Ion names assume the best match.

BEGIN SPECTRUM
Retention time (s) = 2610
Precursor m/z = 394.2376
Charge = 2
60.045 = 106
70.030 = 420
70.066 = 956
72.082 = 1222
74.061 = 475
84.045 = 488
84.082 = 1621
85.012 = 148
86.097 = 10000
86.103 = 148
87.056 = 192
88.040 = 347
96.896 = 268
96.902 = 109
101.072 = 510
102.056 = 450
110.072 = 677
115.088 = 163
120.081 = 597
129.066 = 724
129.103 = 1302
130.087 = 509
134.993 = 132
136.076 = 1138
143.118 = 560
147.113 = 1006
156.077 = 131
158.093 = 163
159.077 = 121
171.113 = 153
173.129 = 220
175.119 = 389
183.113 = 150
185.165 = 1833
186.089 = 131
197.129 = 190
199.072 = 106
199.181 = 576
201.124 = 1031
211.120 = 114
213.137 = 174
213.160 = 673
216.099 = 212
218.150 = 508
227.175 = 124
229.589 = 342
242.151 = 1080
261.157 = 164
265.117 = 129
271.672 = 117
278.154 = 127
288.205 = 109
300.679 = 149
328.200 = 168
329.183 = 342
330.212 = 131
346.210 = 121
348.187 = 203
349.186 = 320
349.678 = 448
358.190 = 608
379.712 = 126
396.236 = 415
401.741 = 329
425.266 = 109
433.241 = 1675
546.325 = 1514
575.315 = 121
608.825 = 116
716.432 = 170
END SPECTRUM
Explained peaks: y1 +K = 147.113 | y2 +A = 218.150 | y3 +Q = 346.210 | y4 +S = 433.241 | y5 +L = 546.325 | y6++ +L = 330.212 | y7 +G = 716.432 | b2 +AG = 129.066 | b3 +L = 242.151 | y1-H2O = 129.103 | y1-NH3 = 130.087 | y2-NH3 = 201.124 | y3-H2O = 328.200 | y3-NH3 = 329.183 | a2 = 101.072 | int GL-CO = 143.118 | int GL = 171.113 | int LL-CO = 199.181 | int SQ = 216.099 | int LL = 227.175 | immonium S = 60.045 | immonium Q-NH3 = 84.045 | immonium K-NH3 = 84.082 | immonium L/I = 86.097
Candidates, best first:
1. AGLLSQAK | 0.99
Formula: C34H62N10O11; Error: +0.9 ppm; Share of listed intensity explained: 61%; Backbone bonds with an ion: 7 of 7; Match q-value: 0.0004; Protein match: Exosome complex component MTR3 (Exosc6, Q8BTW3); Residues: 43-50; Neutral mass: 786.461 Da; Order taken from the database: none

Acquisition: Sampled organism(s): Mus musculus. Experimental condition: material: primary hepatocytes; genotype: liver-specific Cluh knockout. The peptides result from digestion with trypsin. Acquired on Q Exactive with HCD.